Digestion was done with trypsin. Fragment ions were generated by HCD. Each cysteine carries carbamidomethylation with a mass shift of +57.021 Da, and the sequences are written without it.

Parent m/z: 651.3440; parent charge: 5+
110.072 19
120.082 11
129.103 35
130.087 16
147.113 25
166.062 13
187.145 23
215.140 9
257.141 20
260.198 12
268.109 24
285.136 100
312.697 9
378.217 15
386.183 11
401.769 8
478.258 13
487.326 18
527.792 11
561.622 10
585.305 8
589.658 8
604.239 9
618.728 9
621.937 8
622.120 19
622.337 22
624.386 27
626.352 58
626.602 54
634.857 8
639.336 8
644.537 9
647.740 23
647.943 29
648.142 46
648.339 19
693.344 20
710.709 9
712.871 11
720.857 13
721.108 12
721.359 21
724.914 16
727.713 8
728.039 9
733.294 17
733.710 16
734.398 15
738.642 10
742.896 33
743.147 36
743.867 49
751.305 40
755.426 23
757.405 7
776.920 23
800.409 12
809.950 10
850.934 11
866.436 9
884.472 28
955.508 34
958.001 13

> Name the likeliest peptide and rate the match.
FHTSYDKRYIIKTITSEDVAEMHNILK
Estimated confidence: 99%

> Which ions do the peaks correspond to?
285.136 b2, 743.867 y13^2, 648.142 parent-NH3^5 iso1, 751.305 b6, 129.103 y1-H2O, 955.508 y8, 647.943 parent-NH3^5, 884.472 y7, 624.386 y5, 147.113 y1, 187.145 y3^2, 647.740 parent-H2O^5, 776.920 b12^2, 755.426 y6, 257.141 a2, 693.344 y12^2, 110.072 immonium H, 648.339 parent-NH3^5 iso2, 487.326 y4, 733.294 b6-H2O, 130.087 y1-NH3, 733.710 b18^3, 378.217 y6^2, 478.258 y8^2, 260.198 y2, 800.409 y14^2, 386.183 b3, 120.082 immonium F, 712.871 b11^2, 527.792 y9^2, 850.934 y15^2, 312.697 y5^2, 215.140 internal-TI, 585.305 y10^2, 589.658 b14^3